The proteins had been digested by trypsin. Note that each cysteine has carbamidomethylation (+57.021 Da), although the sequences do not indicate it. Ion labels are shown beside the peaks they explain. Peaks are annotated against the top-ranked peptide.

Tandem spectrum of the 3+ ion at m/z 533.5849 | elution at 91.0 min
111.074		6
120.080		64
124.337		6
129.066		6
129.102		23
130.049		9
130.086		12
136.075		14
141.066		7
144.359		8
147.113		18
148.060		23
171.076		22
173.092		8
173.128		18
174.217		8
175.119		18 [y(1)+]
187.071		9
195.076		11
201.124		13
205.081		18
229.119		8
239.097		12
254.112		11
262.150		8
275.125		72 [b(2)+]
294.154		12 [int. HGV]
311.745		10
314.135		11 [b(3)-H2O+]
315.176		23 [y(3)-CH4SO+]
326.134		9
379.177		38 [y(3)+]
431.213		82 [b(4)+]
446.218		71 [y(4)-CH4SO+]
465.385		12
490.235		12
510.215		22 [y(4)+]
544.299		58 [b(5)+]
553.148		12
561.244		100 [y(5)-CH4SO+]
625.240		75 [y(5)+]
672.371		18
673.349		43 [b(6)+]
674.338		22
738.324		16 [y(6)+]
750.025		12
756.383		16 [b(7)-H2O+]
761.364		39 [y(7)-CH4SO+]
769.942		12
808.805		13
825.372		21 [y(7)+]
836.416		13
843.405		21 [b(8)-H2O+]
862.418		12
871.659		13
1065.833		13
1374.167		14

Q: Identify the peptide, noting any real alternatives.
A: {"HHGVIETSLDMGM[Oxidation]R": "high", "HHGVIETSLDM[Oxidation]GMR": "very low"}
The site of the modification is ambiguous.

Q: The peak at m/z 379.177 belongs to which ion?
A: Peak m/z 379.177 -> y(3)+: the last 3 residues (GMR), charge 1+.

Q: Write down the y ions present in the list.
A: y1, y3, y4, y5, y6 and y7.

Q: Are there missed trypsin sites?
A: There are none.